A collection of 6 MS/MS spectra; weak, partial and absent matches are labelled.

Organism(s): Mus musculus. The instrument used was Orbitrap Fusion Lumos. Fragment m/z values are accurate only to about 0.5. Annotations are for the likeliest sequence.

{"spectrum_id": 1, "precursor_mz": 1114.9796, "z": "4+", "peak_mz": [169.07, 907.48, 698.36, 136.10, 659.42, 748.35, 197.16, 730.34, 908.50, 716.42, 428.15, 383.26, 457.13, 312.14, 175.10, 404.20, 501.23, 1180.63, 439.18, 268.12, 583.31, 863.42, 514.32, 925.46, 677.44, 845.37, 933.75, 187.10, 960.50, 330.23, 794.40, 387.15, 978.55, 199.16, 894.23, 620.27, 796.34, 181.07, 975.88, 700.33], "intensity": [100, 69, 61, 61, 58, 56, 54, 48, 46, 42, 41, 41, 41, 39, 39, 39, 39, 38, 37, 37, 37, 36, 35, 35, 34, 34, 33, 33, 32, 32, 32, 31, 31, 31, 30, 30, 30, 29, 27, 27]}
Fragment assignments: none made
Best hit: none found

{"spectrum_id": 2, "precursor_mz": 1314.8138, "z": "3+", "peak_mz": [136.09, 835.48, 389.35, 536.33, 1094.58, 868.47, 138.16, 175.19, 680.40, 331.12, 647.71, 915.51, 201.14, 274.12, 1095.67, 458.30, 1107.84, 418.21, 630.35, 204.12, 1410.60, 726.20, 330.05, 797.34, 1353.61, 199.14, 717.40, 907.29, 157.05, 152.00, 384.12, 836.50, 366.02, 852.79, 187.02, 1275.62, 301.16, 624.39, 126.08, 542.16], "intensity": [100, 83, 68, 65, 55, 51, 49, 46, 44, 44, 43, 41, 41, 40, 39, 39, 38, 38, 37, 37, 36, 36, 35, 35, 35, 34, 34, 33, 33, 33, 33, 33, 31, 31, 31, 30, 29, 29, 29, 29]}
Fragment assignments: none made
Best hit: no reliable match

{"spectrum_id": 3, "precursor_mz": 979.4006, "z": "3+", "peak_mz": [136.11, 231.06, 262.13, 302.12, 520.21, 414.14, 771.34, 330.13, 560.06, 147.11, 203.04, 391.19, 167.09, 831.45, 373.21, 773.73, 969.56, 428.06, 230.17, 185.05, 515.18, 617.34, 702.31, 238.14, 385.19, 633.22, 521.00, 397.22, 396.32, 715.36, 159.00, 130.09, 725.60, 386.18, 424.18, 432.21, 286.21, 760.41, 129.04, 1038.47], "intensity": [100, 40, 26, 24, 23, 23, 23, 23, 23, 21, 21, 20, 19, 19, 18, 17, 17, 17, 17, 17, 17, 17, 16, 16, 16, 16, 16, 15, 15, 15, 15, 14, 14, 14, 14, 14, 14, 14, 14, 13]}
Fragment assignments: none made
Best hit: not identified

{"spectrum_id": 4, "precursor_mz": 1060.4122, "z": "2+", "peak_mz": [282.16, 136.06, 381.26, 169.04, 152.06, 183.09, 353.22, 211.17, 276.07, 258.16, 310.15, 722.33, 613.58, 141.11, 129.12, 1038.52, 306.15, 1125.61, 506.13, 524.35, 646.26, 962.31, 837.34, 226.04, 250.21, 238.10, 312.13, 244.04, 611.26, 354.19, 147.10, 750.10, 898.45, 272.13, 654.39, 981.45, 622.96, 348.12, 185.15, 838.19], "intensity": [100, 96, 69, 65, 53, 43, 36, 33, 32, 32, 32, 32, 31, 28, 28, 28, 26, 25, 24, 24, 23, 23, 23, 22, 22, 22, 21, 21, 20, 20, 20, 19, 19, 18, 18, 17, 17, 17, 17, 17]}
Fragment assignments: y1-H2O at 129.12; a2 at 141.11; y1 at 147.10; b2 at 169.04; y2-H2O at 258.16; y2 at 276.07; b3 at 282.16; a4 at 353.22; b4 at 381.26; y4 at 506.13; b7 at 654.39; y6 at 722.33; y7 at 837.34; y9 at 981.45; y10 at 1038.52; y11 at 1125.61
Best hit: APLVASDS(ph)SSSGGSDSEDDEK (prob. 0.30) or APLVASDSS(ph)SSGGSDSEDDEK (prob. 0.30) or APLVASDSSS(ph)SGGSDSEDDEK (prob. 0.25) or APLVASDSSSS(ph)GGSDSEDDEK (prob. 0.10)
These differ only in where the modification sits.

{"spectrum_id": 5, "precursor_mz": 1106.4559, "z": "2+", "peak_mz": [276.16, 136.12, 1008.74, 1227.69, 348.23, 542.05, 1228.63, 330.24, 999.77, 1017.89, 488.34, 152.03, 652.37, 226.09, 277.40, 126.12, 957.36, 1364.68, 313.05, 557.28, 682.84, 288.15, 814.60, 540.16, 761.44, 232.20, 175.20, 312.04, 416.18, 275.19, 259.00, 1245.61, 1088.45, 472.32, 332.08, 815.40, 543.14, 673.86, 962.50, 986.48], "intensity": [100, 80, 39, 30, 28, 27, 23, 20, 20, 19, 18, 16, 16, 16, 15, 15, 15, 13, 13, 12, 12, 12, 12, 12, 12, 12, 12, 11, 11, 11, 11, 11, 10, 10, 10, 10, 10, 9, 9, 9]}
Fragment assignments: none made
Best hit: unknown

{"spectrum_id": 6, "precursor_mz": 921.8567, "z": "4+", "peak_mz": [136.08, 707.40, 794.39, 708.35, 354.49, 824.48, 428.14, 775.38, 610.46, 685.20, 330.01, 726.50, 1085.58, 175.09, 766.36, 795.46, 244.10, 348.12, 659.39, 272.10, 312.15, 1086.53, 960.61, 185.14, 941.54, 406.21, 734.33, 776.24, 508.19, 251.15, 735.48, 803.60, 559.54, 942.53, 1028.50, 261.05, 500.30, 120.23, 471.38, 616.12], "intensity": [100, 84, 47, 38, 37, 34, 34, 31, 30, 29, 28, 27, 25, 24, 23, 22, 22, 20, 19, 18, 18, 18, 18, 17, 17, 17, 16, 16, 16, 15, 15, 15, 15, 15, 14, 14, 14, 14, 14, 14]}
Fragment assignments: none made
Best hit: no peptide assigned